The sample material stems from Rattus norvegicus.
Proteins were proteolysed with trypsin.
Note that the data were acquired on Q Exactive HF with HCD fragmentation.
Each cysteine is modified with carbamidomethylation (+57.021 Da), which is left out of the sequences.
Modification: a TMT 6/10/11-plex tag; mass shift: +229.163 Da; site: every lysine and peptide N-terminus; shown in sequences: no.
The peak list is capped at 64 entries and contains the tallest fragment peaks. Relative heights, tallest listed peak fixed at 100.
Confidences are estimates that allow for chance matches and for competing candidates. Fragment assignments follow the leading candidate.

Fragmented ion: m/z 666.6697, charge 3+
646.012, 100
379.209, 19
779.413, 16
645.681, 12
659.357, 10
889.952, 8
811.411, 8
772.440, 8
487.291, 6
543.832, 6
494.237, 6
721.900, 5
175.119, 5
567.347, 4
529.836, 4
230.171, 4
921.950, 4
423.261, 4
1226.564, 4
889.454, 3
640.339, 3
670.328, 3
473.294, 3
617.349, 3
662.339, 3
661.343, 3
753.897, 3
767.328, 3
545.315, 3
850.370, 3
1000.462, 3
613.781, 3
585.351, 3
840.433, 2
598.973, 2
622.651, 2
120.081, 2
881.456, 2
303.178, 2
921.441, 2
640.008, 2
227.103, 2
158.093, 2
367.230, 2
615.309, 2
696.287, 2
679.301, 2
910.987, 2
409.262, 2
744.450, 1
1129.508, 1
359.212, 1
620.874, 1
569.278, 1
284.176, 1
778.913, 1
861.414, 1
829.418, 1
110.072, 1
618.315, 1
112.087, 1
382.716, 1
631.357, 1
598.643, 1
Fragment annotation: {"y1": 175.119, "y2": 303.178, "y4": 569.278, "y5": 670.328, "y7": 840.433, "y8": 1000.462, "y9": 1129.508, "y10": 1226.564, "y10²⁺": 613.781, "b3": 545.315, "b4": 659.357, "b5": 772.440, "y1-NH3": 158.093, "a5": 744.450, "Imm-H": 110.072, "Imm-R-NH3": 112.087, "tag ion": 230.171}
Shortlist:
1. SVENLPECGITHEQR - high, 90%
Modifications: only the fixed ones; Elemental formula: C80[13C]4H137N24[15N]O29S; Calculated monoisotopic mass: 1996.9839 Da; Matched intensity: 17%